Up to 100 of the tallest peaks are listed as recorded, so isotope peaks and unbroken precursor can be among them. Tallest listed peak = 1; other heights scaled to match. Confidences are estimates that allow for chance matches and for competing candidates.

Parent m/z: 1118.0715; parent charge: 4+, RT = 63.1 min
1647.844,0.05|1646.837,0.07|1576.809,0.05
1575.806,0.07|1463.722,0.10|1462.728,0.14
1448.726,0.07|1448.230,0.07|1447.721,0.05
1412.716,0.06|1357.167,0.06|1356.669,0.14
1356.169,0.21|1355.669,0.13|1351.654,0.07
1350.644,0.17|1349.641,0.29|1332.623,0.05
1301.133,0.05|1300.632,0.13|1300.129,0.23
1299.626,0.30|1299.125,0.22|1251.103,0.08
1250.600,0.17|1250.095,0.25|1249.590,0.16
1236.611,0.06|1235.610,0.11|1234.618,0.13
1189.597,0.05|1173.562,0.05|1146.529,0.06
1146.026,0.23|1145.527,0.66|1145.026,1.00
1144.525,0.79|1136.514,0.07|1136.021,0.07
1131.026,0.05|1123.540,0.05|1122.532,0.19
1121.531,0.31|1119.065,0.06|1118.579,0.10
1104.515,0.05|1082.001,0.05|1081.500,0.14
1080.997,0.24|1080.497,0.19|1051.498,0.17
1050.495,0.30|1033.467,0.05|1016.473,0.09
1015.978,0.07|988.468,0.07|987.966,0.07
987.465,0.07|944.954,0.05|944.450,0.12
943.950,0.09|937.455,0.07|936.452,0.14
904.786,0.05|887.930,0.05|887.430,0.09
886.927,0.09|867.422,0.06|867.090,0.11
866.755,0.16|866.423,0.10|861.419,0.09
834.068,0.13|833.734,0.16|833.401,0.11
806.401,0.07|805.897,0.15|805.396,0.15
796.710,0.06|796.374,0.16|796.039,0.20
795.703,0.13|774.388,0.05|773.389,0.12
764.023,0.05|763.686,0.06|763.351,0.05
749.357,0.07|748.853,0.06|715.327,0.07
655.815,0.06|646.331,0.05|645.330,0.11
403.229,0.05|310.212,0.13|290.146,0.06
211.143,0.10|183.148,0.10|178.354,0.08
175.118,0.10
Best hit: RGDVFANTPGSAHWIYNSGEQPLVIIALLDIANYQNQLDR (firm, 99%)
Chemical formula: C200H306N56O61
Calculated mass: 4468.2564 Da
Mass error: +0.1 ppm
Bond coverage: 28 of 39
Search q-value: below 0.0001
Neutral mass: 4468.257 Da
Order not shown by the fragments: R1-T8, P9-A12, N36-Q37
Fragment ions:
* 175.118 = y1
* 183.148 = internal PL-CO
* 211.143 = internal PL
* 290.146 = y2
* 310.212 = internal PLV
* 403.229 = y3
* 645.330 = y5
* 646.331 = y5 M+1
* 655.815 = b13 2+
* 748.853 = b14 2+
* 749.357 = b14 2+ M+1
* 763.351 = b21 3+
* 763.686 = b21 3+ M+1
* 764.023 = b21 3+ M+2
* 773.389 = y6
* 774.388 = y6 M+1
* 795.703 = b22 3+
* 796.039 = b22 3+ M+1
* 796.374 = b22 3+ M+2
* 796.710 = b22 3+ M+3
* 805.396 = b15 2+
* 805.897 = b15 2+ M+1
* 806.401 = b15 2+ M+2
* 833.401 = b23 3+
* 833.734 = b23 3+ M+1
* 834.068 = b23 3+ M+2
* 861.419 = b8
* 866.423 = b24 3+
* 866.755 = b24 3+ M+1
* 867.090 = b24 3+ M+2
* 867.422 = b24 3+ M+3
* 886.927 = b16 2+
* 887.430 = b16 2+ M+1
* 887.930 = b16 2+ M+2
* 936.452 = y7
* 937.455 = y7 M+1
* 943.950 = b17 2+
* 944.450 = b17 2+ M+1
* 944.954 = b17 2+ M+2
* 987.465 = b18 2+
* 987.966 = b18 2+ M+1
* 988.468 = b18 2+ M+2
* 1015.978 = b19 2+
* 1016.473 = b19 2+ M+1
* 1033.467 = y8-NH3
* 1050.495 = y8
* 1051.498 = y8 M+1
* 1080.497 = b20 2+
* 1080.997 = b20 2+ M+1
* 1081.500 = b20 2+ M+2
* 1082.001 = b20 2+ M+3
* 1104.515 = y9-NH3
* 1121.531 = y9
* 1122.532 = y9 M+1
* 1123.540 = y9 M+2
* 1136.021 = b21-NH3 2+
* 1136.514 = b21-NH3 2+ M+1
* 1144.525 = b21 2+
* 1145.026 = b21 2+ M+1
* 1145.527 = b21 2+ M+2
* 1146.026 = b21 2+ M+3
* 1173.562 = b12
* 1234.618 = y10
* 1249.590 = b23 2+
* 1250.095 = b23 2+ M+1
* 1250.600 = b23 2+ M+2
* 1251.103 = b23 2+ M+3
* 1299.125 = b24 2+
* 1299.626 = b24 2+ M+1
* 1300.129 = b24 2+ M+2
* 1300.632 = b24 2+ M+3
* 1332.623 = y11-NH3
* 1349.641 = y11
* 1350.644 = y11 M+1
* 1351.654 = y11 M+2
* 1355.669 = b25 2+
* 1356.169 = b25 2+ M+1
* 1356.669 = b25 2+ M+2
* 1357.167 = b25 2+ M+3
* 1447.721 = b27 2+
* 1448.230 = b27 2+ M+1
* 1448.726 = b27 2+ M+2
* 1462.728 = y12
* 1463.722 = y12 M+1
* 1575.806 = y13
* 1576.809 = y13 M+1
* 1646.837 = y14
* 1647.844 = y14 M+1

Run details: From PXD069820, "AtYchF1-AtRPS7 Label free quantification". Species of origin: Arabidopsis thaliana. Label-free proteomics of Arabidopsis seedlings overexpressing AtYchF1 or AtRPS7 in their respective knockdown mutant backgrounds. Lines expressing interaction-deficient mutant forms are included to assess the functional significance of the YchF1–RPS7 interaction, with Columbia wild type as a control. Protease used: trypsin. Spectra were acquired by HCD fragmentation; the instrument was Orbitrap Fusion Lumos.